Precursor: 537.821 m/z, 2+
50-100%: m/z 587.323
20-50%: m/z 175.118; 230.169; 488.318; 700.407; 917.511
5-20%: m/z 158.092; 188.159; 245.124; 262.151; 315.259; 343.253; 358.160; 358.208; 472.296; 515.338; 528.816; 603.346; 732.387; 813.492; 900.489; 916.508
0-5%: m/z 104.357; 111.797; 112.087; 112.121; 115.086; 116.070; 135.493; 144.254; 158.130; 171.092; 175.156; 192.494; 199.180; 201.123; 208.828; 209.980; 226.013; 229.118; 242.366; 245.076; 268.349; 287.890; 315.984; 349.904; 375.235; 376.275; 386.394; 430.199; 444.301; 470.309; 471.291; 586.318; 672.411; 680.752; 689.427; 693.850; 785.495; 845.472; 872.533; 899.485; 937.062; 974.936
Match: [+229.1629]-LEDILSR
Conf.: 0.99
Calculated monoisotopic mass: 1073.6284 Da; Bond coverage: 6 of 6; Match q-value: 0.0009; Protein's organism: Mus musculus; Residues the ladder does not order: none
Peak assignments:
| m/z | ion |
|---|---|
| 112.087 | R-NH3 immonium |
| 158.092 | y1-NH3 |
| 175.118 | y1 |
| 201.123 | LS internal |
| 229.118 | DI internal |
| 230.169 | tag ion |
| 245.076 | ED internal |
| 245.124 | y2-NH3 |
| 262.151 | y2 |
| 315.259 | a1 |
| 343.253 | b1 |
| 358.160 | EDI internal |
| 358.208 | y3-NH3 |
| 375.235 | y3 |
| 444.301 | a2 |
| 470.309 | y4-H2O |
| 471.291 | y4-NH3 |
| 472.296 | b2 |
| 488.318 | y4 |
| 528.816 | p-H2O 2+ |
| 586.318 | y5-NH3 |
| 587.323 | b3 |
| 603.346 | y5 |
| 672.411 | a4 |
| 700.407 | b4 |
| 732.387 | y6 |
| 785.495 | a5 |
| 813.492 | b5 |

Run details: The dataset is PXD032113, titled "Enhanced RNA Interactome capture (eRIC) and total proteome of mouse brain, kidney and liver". The specimen is from Mus musculus. Conditions of this sample: strain: C57BL/6J; genotype: wild type. Peptides were produced with trypsin as the protease. Acquired on Orbitrap Fusion Lumos.